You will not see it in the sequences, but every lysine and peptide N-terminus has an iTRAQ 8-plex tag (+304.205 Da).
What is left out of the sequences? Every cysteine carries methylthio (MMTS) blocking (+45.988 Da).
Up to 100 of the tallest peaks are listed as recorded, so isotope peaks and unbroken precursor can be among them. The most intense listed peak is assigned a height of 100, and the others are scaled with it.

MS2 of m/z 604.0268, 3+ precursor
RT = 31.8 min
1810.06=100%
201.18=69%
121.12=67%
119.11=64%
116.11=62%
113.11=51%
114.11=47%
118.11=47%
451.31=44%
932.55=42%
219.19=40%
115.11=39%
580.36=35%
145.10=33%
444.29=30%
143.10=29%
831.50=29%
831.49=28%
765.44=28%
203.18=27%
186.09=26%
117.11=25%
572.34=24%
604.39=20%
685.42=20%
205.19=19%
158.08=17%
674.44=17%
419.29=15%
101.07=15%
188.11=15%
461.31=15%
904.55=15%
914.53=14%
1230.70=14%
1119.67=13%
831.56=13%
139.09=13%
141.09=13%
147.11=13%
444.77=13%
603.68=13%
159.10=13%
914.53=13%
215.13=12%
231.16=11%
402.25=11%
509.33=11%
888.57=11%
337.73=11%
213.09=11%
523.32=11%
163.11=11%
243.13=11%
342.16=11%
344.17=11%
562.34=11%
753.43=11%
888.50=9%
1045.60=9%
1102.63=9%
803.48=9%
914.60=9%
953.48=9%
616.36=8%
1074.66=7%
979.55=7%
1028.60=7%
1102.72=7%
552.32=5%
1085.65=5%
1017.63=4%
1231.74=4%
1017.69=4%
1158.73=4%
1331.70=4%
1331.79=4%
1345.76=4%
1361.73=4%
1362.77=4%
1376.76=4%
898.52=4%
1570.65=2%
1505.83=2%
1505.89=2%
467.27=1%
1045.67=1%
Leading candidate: RQLETLGQEK
Conf.: near certain
Mods: only the fixed ones | Molecular formula: C64[13C]14H136N22[15N]2O24 | Calculated mass: 1809.0570 Da | Mass error: +0.9 ppm | Intensity explained: 49% | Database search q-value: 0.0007 | Measured neutral mass: 1809.059 Da
Assigned peaks: 113.11 = reporter ion | 114.11 = reporter ion | 115.11 = reporter ion | 116.11 = reporter ion | 117.11 = reporter ion | 118.11 = reporter ion | 119.11 = reporter ion | 121.12 = reporter ion | 231.16 = b1^2 | 461.31 = b1 | 523.32 = b6^2 | 572.34 = b2-17 | 580.36 = y2 | 685.42 = b3-17 | 765.44 = y4 | 831.50 = b4 | 904.55 = a5 | 914.53 = b5-18 | 932.55 = b5 | 1028.60 = b6-17 | 1074.66 = a7 | 1102.63 = b7 | 1230.70 = b8 | 1810.06 = prec

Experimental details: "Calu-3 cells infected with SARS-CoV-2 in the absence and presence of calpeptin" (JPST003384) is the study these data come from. The biological material was derived from Homo sapiens. Digestion protease: trypsin. MS/MS acquired on TripleTOF 5600.